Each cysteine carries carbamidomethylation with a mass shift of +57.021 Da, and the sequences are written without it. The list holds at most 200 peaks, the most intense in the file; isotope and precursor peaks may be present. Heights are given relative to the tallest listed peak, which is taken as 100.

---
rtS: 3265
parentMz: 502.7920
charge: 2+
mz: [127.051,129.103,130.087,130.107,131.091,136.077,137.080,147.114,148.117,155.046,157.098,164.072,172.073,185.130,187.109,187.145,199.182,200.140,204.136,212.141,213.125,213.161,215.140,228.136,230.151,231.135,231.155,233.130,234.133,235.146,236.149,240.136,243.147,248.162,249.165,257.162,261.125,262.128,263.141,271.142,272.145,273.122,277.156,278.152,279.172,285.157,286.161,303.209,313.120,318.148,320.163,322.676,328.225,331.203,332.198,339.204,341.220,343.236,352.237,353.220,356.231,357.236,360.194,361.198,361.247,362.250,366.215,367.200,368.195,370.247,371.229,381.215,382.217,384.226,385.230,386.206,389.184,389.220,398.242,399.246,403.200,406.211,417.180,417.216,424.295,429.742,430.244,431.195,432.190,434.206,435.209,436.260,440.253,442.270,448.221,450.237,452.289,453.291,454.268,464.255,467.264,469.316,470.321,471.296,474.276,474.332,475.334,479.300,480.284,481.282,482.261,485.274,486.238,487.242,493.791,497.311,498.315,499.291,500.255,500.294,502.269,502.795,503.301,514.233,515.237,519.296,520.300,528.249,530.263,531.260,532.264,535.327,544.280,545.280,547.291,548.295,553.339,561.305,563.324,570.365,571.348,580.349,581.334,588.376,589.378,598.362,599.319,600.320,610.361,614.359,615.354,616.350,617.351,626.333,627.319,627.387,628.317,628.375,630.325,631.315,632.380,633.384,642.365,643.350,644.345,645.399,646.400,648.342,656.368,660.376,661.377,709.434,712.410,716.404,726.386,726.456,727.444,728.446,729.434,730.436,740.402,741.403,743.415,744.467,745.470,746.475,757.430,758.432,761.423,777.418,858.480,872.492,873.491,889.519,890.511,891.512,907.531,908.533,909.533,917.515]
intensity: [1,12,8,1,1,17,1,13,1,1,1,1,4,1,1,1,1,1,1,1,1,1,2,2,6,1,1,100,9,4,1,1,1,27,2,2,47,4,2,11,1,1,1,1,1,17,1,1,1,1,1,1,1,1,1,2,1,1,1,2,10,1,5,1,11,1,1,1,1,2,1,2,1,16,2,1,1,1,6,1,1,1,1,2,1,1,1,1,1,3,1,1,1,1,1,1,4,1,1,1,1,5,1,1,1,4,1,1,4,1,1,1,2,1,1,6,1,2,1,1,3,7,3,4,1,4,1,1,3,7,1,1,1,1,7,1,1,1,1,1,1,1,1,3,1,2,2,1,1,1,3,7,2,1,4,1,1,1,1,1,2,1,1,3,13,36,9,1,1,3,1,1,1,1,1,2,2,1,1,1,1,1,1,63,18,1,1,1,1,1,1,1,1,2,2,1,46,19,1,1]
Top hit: PYVGNLITK
Match confidence: 0.99
PTMs: none | Elemental formula: C47H77N11O13 | Explained intensity: 83% | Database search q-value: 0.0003 | Specificity: one end was not made by the enzyme | Stretches of unproven order: none
Annotation: 129.103: y1-H2O, 130.087: y1-NH3, 130.107: y1-H2O iso1, 131.091: y1-NH3 iso1, 136.077: Y immonium, 137.080: Y immonium iso1, 147.114: y1, 148.117: y1 iso1, 157.098: int. VG, 172.073: int. GN, 187.145: int. IT-CO, 200.140: int. NL-CO, 215.140: int. IT, 228.136: int. NL, 230.151: y2-H2O, 231.135: y2-NH3, 231.155: y2-H2O iso1, 233.130: a2, 234.133: a2 iso1, 235.146: int. YV-CO, 236.149: int. YV-CO iso1, 248.162: y2, 249.165: y2 iso1, 261.125: b2, 262.128: b2 iso1, 263.141: int. YV, 271.142: int. VGN, 272.145: int. VGN iso1, 285.157: int. GNL, 286.161: int. GNL iso1, 320.163: int. YVG, 328.225: int. LIT, 332.198: a3, 341.220: int. NLI, 343.236: y3-H2O, 360.194: b3, 361.198: b3 iso1, 361.247: y3, 362.250: y3 iso1, 384.226: int. VGNL, 385.230: int. VGNL iso1, 389.220: a4, 398.242: int. GNLI, 399.246: int. GNLI iso1, 417.216: b4, 434.206: int. YVGN, 435.209: int. YVGN iso1, 442.270: int. NLIT, 454.268: y8^2, 474.332: y4, 475.334: y4 iso1, 493.791: precursor-H2O^2, 502.795: precursor^2, 503.301: precursor^2 iso1, 514.233: b5-NH3, 515.237: b5-NH3 iso1, 531.260: b5, 532.264: b5 iso1, 570.365: y5-H2O, 571.348: y5-NH3, 588.376: y5, 589.378: y5 iso1, 616.350: a6, 617.351: a6 iso1, 626.333: b6-H2O, 627.319: b6-NH3, 627.387: y6-H2O, 628.317: b6-NH3 iso1, 628.375: y6-NH3, 644.345: b6, 645.399: y6, 646.400: y6 iso1, 726.456: y7-H2O, 727.444: y7-NH3, 728.446: y7-NH3 iso1, 729.434: a7, 730.436: a7 iso1, 740.402: b7-NH3, 741.403: b7-NH3 iso1, 744.467: y7, 745.470: y7 iso1, 746.475: y7 iso2, 757.430: b7, 758.432: b7 iso1, 858.480: b8, 889.519: y8-H2O, 890.511: y8-NH3, 891.512: y8-NH3 iso1, 907.531: y8, 908.533: y8 iso1, 909.533: y8 iso2

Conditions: The proteins had been digested by trypsin. Mass spectrometer: Orbitrap Exploris 480. Fragmentation method: HCD.